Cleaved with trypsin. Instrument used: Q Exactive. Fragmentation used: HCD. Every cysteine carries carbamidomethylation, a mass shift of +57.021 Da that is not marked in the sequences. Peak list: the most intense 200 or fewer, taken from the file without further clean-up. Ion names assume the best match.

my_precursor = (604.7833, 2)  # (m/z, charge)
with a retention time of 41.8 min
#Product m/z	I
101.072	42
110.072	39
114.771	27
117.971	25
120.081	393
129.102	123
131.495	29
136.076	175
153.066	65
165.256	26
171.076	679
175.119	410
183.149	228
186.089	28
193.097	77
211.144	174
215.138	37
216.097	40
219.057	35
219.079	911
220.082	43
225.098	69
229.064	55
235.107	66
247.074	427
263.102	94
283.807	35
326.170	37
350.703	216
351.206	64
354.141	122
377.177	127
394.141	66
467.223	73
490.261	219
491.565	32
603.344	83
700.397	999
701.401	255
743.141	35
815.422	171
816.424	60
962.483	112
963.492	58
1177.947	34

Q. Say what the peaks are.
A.
m/z 120.081: F immonium
m/z 175.119: y1
m/z 183.149: internal PI-CO
m/z 211.144: internal PI
m/z 219.079: a2
m/z 220.082: a2 isotope
m/z 229.064: b2-H2O
m/z 235.107: internal FD-CO
m/z 247.074: b2
m/z 263.102: internal FD
m/z 326.170: internal DPI
m/z 350.703: y6++
m/z 351.206: y6++ isotope
m/z 377.177: y3
m/z 394.141: b3
m/z 490.261: y4
m/z 700.397: y6
m/z 701.401: y6 isotope
m/z 815.422: y7
m/z 816.424: y7 isotope
m/z 962.483: y8
m/z 963.492: y8 isotope

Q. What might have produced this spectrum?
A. DMFDPIISDR [firm, 99%]